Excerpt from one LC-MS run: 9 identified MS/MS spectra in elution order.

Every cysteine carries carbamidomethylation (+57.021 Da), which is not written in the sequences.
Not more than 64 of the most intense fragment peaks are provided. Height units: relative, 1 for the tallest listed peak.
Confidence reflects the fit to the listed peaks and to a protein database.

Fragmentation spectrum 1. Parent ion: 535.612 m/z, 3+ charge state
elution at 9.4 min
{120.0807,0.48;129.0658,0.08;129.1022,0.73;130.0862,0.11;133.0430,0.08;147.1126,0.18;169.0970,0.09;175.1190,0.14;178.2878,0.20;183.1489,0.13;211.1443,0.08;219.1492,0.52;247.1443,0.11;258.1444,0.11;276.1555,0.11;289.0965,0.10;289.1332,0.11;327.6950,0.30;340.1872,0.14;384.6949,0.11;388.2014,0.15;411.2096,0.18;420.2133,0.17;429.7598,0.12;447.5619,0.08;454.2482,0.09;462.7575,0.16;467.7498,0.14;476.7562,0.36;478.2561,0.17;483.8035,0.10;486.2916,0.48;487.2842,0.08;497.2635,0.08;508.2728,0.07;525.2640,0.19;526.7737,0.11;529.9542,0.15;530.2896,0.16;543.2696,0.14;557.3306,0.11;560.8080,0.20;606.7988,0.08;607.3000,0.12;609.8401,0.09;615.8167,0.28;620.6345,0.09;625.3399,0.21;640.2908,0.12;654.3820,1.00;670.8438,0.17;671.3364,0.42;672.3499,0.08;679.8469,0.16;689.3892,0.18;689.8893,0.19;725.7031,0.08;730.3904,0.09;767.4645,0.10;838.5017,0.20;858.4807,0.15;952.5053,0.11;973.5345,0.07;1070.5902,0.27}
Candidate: FVQCPDGELQKRK, probability 0.99
Molecular formula: C69H113N21O21S | Calculated monoisotopic mass: 1603.8141 Da | Share of listed intensity explained: 34% | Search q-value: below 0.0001 | Residues whose order the peaks leave open: F1-V2, G7-R12
Fragment ions:
m/z 147.1126: y1 +K
m/z 429.7598: y7^2
m/z 973.5345: y8 +D
m/z 1070.5902: y9 +P
m/z 615.8167: y10^2 +C
m/z 679.8469: y11^2 +Q
m/z 247.1443: b2 +FV
m/z 129.1022: y1-H2O
m/z 130.0862: y1-NH3
m/z 607.3000: y10-NH3^2
m/z 670.8438: y11-H2O^2
m/z 671.3364: y11-NH3^2
m/z 219.1492: a2
m/z 640.2908: int PDGELQ
m/z 120.0807: immonium F
m/z 133.0430: immonium C(cam)

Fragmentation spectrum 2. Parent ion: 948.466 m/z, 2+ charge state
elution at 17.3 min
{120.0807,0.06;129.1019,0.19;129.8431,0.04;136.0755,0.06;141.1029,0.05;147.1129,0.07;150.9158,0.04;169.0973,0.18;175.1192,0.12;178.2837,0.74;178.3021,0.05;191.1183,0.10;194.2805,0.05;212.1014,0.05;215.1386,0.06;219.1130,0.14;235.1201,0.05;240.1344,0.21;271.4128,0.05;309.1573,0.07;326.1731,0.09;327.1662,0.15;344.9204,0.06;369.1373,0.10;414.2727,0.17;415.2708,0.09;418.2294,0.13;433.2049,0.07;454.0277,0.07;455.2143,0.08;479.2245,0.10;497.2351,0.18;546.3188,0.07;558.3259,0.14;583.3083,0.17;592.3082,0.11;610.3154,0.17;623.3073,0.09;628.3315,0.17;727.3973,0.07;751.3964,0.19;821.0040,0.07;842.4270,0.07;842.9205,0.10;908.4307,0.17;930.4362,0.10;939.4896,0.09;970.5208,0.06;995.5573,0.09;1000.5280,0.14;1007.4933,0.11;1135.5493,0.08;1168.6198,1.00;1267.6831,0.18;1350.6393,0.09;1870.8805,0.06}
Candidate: AFVDLTNQVSCSGDVKR, probability 0.90
Molecular formula: C79H130N24O28S | Calculated monoisotopic mass: 1894.9207 Da | Share of listed intensity explained: 13% | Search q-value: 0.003 | Residues whose order the peaks leave open: A1-F2, V3-D4, T6-N7, S10-K16
Fragment ions:
m/z 175.1192: y1 +R
m/z 908.4307: y8
m/z 1007.4933: y9 +V
m/z 1135.5493: y10 +Q
m/z 1350.6393: y12 +TN
m/z 219.1130: b2 +AF
m/z 433.2049: b4 +VD
m/z 191.1183: a2
m/z 120.0807: immonium F

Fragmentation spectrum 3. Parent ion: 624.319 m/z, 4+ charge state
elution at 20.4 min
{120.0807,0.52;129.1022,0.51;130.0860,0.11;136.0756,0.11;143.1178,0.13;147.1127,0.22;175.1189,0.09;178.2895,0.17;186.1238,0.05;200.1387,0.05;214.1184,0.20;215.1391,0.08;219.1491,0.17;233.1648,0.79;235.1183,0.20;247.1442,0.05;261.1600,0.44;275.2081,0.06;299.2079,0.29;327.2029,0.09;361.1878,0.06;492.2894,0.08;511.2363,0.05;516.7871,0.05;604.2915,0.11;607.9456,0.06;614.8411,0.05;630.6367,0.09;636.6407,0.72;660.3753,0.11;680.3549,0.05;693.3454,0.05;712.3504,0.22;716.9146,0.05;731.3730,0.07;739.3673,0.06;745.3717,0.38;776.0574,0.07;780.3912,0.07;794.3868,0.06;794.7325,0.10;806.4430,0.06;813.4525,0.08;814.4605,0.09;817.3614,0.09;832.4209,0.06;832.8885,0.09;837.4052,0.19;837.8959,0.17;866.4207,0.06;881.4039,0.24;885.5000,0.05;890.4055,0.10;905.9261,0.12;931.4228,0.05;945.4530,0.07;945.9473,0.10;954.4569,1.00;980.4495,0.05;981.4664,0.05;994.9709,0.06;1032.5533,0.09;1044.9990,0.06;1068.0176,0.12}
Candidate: IFVGGIPHNCGETELREYFKK, probability 0.99
Molecular formula: C113H172N30O32S | Calculated monoisotopic mass: 2493.2475 Da | Share of listed intensity explained: 68% | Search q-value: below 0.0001 | Residues whose order the peaks leave open: G5-I6, C10-E14, L15-F19
Fragment ions:
m/z 147.1127: y1 +K
m/z 275.2081: y2 +K
m/z 492.2894: y7^2
m/z 780.3912: y12^2
m/z 837.4052: y13^2 +N
m/z 905.9261: y14^2 +H
m/z 604.2915: y14^3
m/z 954.4569: y15^2 +P
m/z 636.6407: y15^3
m/z 693.3454: y17^3 +GI
m/z 1068.0176: y18^2 +G
m/z 712.3504: y18^3
m/z 745.3717: y19^3 +V
m/z 794.3868: y20^3 +F
m/z 261.1600: b2 +IF
m/z 129.1022: y1-H2O
m/z 130.0860: y1-NH3
m/z 945.4530: y15-H2O^2
m/z 945.9473: y15-NH3^2
m/z 233.1648: a2
m/z 214.1184: int VGG
m/z 219.1491: int FV-CO
m/z 235.1183: int PH
m/z 247.1442: int FV
m/z 327.2029: int VGGI
m/z 361.1878: int FVGG
m/z 120.0807: immonium F
m/z 136.0756: immonium Y

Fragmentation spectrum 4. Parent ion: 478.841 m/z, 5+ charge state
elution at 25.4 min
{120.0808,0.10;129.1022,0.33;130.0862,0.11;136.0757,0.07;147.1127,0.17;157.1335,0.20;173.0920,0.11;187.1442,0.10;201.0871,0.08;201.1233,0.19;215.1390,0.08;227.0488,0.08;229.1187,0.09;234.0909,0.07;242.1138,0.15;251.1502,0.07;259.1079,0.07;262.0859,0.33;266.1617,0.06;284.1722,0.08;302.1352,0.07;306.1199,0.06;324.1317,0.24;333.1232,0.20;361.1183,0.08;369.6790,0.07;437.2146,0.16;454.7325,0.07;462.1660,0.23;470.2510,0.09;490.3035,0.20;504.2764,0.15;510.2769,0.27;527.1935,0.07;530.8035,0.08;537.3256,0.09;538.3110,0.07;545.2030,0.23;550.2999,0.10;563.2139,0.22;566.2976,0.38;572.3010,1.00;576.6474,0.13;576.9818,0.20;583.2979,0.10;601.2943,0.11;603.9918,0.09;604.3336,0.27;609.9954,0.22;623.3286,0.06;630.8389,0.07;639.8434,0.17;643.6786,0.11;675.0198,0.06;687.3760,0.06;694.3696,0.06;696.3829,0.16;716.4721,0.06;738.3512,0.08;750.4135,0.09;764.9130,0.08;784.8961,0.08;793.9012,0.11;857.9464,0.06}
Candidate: TCAETLGEHIIKEGLHMWHK, probability 0.99
Molecular formula: C105H164N30O30S2 | Calculated monoisotopic mass: 2389.1671 Da | Share of listed intensity explained: 64% | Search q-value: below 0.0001 | Residues whose order the peaks leave open: T1-C2, G7-E8, K12-E13, G14-L15
Fragment ions:
m/z 147.1127: y1 +K
m/z 284.1722: y2 +H
m/z 470.2510: y3 +W
m/z 601.2943: y4 +M
m/z 738.3512: y5 +H
m/z 369.6790: y5^2
m/z 454.7325: y7^2 +GL
m/z 583.2979: y9^2 +KE
m/z 639.8434: y10^2 +I
m/z 696.3829: y11^2 +I
m/z 764.9130: y12^2 +H
m/z 510.2769: y12^3
m/z 857.9464: y14^2 +GE
m/z 572.3010: y14^3
m/z 609.9954: y15^3 +L
m/z 643.6786: y16^3 +T
m/z 262.0859: b2 +TC
m/z 333.1232: b3 +A
m/z 462.1660: b4 +E
m/z 563.2139: b5 +T
m/z 129.1022: y1-H2O
m/z 130.0862: y1-NH3
m/z 266.1617: y2-H2O
m/z 630.8389: y10-H2O^2
m/z 687.3760: y11-H2O^2
m/z 545.2030: b5-H2O
m/z 234.0909: a2
m/z 173.0920: int AE-CO
m/z 187.1442: int TL-CO
m/z 201.0871: int AE
m/z 215.1390: int TL
m/z 251.1502: int HI
m/z 302.1352: int AET
m/z 306.1199: int GEH-H2O
m/z 324.1317: int GEH
m/z 361.1183: int CAE
m/z 437.2146: int LGEH

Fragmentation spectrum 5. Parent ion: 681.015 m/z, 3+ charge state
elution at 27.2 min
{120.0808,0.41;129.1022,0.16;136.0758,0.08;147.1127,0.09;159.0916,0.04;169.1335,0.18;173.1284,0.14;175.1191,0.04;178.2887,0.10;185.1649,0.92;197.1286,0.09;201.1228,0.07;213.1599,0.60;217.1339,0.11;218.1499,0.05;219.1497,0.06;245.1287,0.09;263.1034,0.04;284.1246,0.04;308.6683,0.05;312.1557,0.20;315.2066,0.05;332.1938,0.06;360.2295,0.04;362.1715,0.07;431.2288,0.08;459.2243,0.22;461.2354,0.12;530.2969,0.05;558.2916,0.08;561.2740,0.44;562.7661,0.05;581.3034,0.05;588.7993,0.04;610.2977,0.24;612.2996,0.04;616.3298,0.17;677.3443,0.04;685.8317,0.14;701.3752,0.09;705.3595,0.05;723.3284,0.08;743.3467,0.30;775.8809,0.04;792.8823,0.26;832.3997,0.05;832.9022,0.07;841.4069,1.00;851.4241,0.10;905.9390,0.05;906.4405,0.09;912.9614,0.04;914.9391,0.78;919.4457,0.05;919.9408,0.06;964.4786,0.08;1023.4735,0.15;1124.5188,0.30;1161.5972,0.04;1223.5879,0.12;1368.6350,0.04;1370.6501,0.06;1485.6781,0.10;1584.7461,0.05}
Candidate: IVFPVDFVTGDKFDENAK, probability 0.99
Molecular formula: C95H141N21O29 | Calculated monoisotopic mass: 2040.0204 Da | Share of listed intensity explained: 85% | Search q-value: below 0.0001 | Residues whose order the peaks leave open: G10-D11, F13-D14
Fragment ions:
m/z 147.1127: y1 +K
m/z 218.1499: y2 +A
m/z 332.1938: y3 +N
m/z 461.2354: y4 +E
m/z 723.3284: y6 +FD
m/z 362.1715: y6^2
m/z 851.4241: y7 +K
m/z 1023.4735: y9 +GD
m/z 1124.5188: y10 +T
m/z 562.7661: y10^2
m/z 1223.5879: y11 +V
m/z 612.2996: y11^2
m/z 1370.6501: y12 +F
m/z 685.8317: y12^2
m/z 1485.6781: y13 +D
m/z 743.3467: y13^2
m/z 1584.7461: y14 +V
m/z 792.8823: y14^2
m/z 841.4069: y15^2 +P
m/z 561.2740: y15^3
m/z 914.9391: y16^2 +F
m/z 610.2977: y16^3
m/z 964.4786: y17^2 +V
m/z 213.1599: b2 +IV
m/z 360.2295: b3 +F
m/z 129.1022: y1-H2O
m/z 201.1228: y2-NH3
m/z 832.3997: y15-H2O^2
m/z 832.9022: y15-NH3^2
m/z 905.9390: y16-H2O^2
m/z 906.4405: y16-NH3^2
m/z 185.1649: a2
m/z 169.1335: int PV-CO
m/z 197.1286: int PV
m/z 217.1339: int FP-CO
m/z 245.1287: int FP
m/z 263.1034: int DF
m/z 312.1557: int PVD
m/z 459.2243: int FPVD
m/z 558.2916: int PVDFV
m/z 120.0808: immonium F

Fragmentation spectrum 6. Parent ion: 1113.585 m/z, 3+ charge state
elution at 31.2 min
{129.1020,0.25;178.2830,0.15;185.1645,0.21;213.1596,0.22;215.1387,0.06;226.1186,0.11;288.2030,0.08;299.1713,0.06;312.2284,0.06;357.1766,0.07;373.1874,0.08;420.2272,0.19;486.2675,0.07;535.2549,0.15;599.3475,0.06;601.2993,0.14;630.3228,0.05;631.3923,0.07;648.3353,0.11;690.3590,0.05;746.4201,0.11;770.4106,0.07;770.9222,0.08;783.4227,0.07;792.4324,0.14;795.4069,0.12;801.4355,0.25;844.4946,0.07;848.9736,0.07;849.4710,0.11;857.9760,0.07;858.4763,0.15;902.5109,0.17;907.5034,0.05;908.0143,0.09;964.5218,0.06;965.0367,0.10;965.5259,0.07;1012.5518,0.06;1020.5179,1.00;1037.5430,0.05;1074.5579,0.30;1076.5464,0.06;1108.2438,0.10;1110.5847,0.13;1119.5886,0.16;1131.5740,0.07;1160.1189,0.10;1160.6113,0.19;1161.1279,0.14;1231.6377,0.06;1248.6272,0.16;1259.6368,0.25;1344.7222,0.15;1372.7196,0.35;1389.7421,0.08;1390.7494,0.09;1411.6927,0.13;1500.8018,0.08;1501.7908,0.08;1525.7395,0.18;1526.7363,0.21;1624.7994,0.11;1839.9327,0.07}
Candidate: VIVYRDGVGDGQLKTLVNYEVPQFLDCLK, probability 0.99
Molecular formula: C151H240N38O45S | Calculated monoisotopic mass: 3337.7380 Da | Share of listed intensity explained: 79% | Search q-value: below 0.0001 | Residues whose order the peaks leave open: V1-I2, Y4-R5, G7-V8, G9-D10, K14-T15, P22-Q23, C27-K29
Fragment ions:
m/z 420.2272: y3 +CLK
m/z 535.2549: y4 +D
m/z 648.3353: y5 +L
m/z 795.4069: y6 +F
m/z 1020.5179: y8 +PQ
m/z 1119.5886: y9 +V
m/z 1248.6272: y10 +E
m/z 1411.6927: y11 +Y
m/z 1525.7395: y12 +N
m/z 1624.7994: y13 +V
m/z 213.1596: b2 +VI
m/z 312.2284: b3 +V
m/z 631.3923: b5 +YR
m/z 746.4201: b6 +D
m/z 902.5109: b8 +GV
m/z 1074.5579: b10 +GD
m/z 1131.5740: b11 +G
m/z 1259.6368: b12 +Q
m/z 630.3228: b12^2
m/z 1372.7196: b13 +L
m/z 801.4355: b15^2 +KT
m/z 857.9760: b16^2 +L
m/z 907.5034: b17^2 +V
m/z 1110.5847: b20^2 +NYE
m/z 1160.1189: b21^2 +V
m/z 129.1020: y1-H2O
m/z 792.4324: b15-H2O^2
m/z 848.9736: b16-H2O^2
m/z 849.4710: b16-NH3^2
m/z 1037.5430: b19-NH3^2
m/z 185.1645: a2
m/z 1231.6377: a12
m/z 1344.7222: a13
m/z 215.1387: int TL
m/z 226.1186: int PQ
m/z 299.1713: int GQL
m/z 373.1874: int PQF
m/z 486.2675: int PQFL
m/z 601.2993: int PQFLD
m/z 858.4763: b16^2+i
m/z 1160.6113: b21^2+i
m/z 1526.7363: y12+i

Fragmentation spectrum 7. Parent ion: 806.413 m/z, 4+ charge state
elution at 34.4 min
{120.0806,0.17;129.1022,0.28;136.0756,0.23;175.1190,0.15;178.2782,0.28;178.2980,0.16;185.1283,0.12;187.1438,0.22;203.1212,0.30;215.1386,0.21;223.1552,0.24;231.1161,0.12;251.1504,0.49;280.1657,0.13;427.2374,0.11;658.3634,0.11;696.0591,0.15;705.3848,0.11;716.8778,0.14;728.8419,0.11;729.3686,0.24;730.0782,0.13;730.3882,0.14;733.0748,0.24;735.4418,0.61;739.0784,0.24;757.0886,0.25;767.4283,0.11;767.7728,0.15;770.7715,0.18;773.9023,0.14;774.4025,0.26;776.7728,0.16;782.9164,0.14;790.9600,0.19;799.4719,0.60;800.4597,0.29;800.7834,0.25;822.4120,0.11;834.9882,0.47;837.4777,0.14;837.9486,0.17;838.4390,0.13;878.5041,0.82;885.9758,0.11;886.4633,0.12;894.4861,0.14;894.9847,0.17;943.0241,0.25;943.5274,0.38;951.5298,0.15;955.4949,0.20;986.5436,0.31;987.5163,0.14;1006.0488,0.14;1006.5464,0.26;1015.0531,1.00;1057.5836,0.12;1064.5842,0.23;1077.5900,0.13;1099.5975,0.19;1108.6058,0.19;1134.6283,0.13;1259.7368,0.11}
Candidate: MVTLYDNEEVGSESAQGAQSLLTELILRR, probability 0.90
Molecular formula: C137H228N38O49S | Calculated monoisotopic mass: 3221.6238 Da | Share of listed intensity explained: 46% | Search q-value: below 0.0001 | Residues whose order the peaks leave open: M1-V2, T3-E9, G17-R28
Fragment ions:
m/z 175.1190: y1 +R
m/z 735.4418: y13^2
m/z 799.4719: y14^2 +Q
m/z 834.9882: y15^2 +A
m/z 878.5041: y16^2 +S
m/z 943.0241: y17^2 +E
m/z 986.5436: y18^2 +S
m/z 1015.0531: y19^2 +G
m/z 1064.5842: y20^2 +V
m/z 231.1161: b2 +MV
m/z 790.9600: y14-NH3^2
m/z 1006.0488: y19-H2O^2
m/z 1006.5464: y19-NH3^2
m/z 427.2374: b4-H2O
m/z 203.1212: a2
m/z 187.1438: int TL-CO
m/z 215.1386: int TL
m/z 136.0756: immonium Y
m/z 943.5274: y17^2+i

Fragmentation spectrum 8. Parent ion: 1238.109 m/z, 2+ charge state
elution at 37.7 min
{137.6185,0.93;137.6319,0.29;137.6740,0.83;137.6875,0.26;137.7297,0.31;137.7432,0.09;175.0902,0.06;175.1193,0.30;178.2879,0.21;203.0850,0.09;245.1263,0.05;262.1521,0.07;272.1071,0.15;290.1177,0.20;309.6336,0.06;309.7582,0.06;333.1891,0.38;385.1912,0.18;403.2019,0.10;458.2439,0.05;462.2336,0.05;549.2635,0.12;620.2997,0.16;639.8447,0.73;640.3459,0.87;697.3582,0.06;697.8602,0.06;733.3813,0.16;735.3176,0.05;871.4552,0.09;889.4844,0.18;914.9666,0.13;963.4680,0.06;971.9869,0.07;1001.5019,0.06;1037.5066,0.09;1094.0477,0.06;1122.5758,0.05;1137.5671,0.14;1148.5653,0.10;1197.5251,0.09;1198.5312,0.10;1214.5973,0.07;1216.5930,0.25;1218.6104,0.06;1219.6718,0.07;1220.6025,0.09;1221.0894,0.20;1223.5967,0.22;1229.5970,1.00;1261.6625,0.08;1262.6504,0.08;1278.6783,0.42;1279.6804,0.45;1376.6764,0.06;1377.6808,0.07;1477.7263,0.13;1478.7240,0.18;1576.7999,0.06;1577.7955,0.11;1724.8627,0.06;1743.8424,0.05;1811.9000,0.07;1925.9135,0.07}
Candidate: AMSIMNSFVTDIFERIASEASR, probability 0.99
Molecular formula: C106H171N29O35S2 | Calculated monoisotopic mass: 2474.1934 Da | Share of listed intensity explained: 57% | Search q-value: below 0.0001 | Residues whose order the peaks leave open: A1-M2, M5-S7, F8-T10, I12-E14
Fragment ions:
m/z 175.1193: y1 +R
m/z 262.1521: y2 +S
m/z 333.1891: y3 +A
m/z 462.2336: y4 +E
m/z 549.2635: y5 +S
m/z 620.2997: y6 +A
m/z 733.3813: y7 +I
m/z 889.4844: y8 +R
m/z 1278.6783: y11 +IFE
m/z 639.8447: y11^2
m/z 697.3582: y12^2 +D
m/z 203.0850: b2 +AM
m/z 290.1177: b3 +S
m/z 403.2019: b4 +I
m/z 735.3176: b7 +MNS
m/z 1197.5251: b11
m/z 245.1263: y2-NH3
m/z 1001.5019: y9-NH3
m/z 1148.5653: y10-NH3
m/z 1261.6625: y11-NH3
m/z 1376.6764: y12-NH3
m/z 1477.7263: y13-NH3
m/z 1576.7999: y14-NH3
m/z 272.1071: b3-H2O
m/z 385.1912: b4-H2O
m/z 175.0902: a2
m/z 1229.5970: parent-NH3^2
m/z 640.3459: y11^2+i
m/z 697.8602: y12^2+i
m/z 1198.5312: b11+i
m/z 1279.6804: y11+i
m/z 1377.6808: y12-NH3+i
m/z 1478.7240: y13-NH3+i

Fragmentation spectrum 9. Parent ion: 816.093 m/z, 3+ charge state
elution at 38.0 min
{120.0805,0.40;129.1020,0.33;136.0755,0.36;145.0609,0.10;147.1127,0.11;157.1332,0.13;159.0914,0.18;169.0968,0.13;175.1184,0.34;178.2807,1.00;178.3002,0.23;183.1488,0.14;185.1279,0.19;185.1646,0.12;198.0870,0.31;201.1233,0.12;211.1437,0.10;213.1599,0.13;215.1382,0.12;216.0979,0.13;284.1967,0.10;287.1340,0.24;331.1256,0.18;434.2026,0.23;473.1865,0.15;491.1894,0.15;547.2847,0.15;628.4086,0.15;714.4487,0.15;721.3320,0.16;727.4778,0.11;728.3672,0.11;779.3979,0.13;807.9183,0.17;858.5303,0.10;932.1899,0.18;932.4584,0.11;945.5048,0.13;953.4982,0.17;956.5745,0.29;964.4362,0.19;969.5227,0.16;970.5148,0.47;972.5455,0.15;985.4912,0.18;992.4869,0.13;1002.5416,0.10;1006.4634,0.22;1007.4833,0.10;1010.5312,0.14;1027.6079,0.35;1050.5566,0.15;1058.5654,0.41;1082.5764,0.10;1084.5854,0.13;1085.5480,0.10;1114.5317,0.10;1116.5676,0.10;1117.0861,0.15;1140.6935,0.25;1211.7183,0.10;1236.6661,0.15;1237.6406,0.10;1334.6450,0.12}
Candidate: GSADPLNSAFHLTYNMVLNLLR, probability 0.90
Molecular formula: C109H172N30O32S | Calculated monoisotopic mass: 2445.2475 Da | Share of listed intensity explained: 24% | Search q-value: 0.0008 | Residues whose order the peaks leave open: G1-S2, P5-L6, N7-L12, T13-N15, L18-L21
Fragment ions:
m/z 175.1184: y1 +R
m/z 628.4086: y5
m/z 727.4778: y6 +V
m/z 858.5303: y7 +M
m/z 1236.6661: y10 +TYN
m/z 953.4982: y16^2
m/z 1058.5654: y18^2 +PL
m/z 145.0609: b2 +GS
m/z 216.0979: b3 +A
m/z 331.1256: b4 +D
m/z 198.0870: b3-H2O
m/z 120.0805: immonium F
m/z 136.0755: immonium Y

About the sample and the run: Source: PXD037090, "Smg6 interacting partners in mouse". In terms of species, the sample is from Mus musculus. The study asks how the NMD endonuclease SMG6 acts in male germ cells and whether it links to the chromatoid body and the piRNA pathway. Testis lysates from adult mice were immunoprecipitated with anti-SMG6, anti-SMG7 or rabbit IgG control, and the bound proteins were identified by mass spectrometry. Sample details: material: chromatoid body from testis; genotype: control (Smg6 floxed, Ngn3-Cre negative); extract: DDX4 immunoprecipitation (chromatoid body isolation). Cleavage enzyme: trypsin. MS2 spectra: HCD, acquired on LTQ Orbitrap Elite.